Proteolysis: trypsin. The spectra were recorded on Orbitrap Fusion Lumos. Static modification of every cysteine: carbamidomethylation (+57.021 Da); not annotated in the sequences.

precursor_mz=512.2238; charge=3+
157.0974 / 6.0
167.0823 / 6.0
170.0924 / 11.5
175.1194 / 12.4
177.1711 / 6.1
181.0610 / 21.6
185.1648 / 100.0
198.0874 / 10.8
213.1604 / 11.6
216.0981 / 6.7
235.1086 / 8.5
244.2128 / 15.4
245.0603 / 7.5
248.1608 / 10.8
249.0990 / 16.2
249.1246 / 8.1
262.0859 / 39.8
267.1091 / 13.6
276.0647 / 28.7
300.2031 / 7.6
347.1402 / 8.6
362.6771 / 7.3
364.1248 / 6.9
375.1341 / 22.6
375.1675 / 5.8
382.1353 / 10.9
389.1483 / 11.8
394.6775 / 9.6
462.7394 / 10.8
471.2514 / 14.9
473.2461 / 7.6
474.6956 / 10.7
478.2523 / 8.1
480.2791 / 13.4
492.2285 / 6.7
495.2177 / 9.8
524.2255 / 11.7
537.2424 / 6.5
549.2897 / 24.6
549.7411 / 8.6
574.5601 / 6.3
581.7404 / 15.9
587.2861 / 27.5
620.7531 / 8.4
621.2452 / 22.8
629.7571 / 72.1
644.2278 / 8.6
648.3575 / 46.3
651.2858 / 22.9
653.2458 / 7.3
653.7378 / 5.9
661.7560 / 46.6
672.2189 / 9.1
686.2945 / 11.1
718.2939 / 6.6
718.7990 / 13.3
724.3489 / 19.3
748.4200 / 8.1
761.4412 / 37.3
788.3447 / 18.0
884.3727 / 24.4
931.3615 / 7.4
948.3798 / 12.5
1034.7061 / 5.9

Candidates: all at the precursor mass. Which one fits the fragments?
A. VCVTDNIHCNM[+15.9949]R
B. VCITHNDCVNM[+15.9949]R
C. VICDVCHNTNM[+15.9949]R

(C)
The counts of b and y ions that match are 2 for A, 3 for B and 14 for C.

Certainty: secure, 99%
Interpreted peaks: 175.1194 y1, 185.1648 a2, 213.1604 b2, 362.6771 y6-CH4SO^2, 375.1341 int(CDV), 389.1483 int(ICD), 394.6775 y6^2, 473.2461 y4-CH4SO, 474.6956 y7^2, 492.2285 y8-CH4SO^2, 524.2255 y8^2, 537.2424 y4, 549.7411 y9-CH4SO^2, 581.7404 y9^2, 587.2861 b5, 629.7571 y10-CH4SO^2, 651.2858 y5, 653.2458 y10-NH3^2, 661.7560 y10^2, 686.2945 y11-CH4SO^2, 718.2939 y11^2, 724.3489 y6-CH4SO, 788.3447 y6, 884.3727 b7, 931.3615 y7-NH3, 948.3798 y7
Likely interfering peptide: NM[+15.9949]IVATETK (2+, m/z 511.76): 248.1608 y2, 262.0859 b2, 375.1675 b3, 478.2523 y4, 549.2897 y5, 648.3575 y6, 761.4412 y7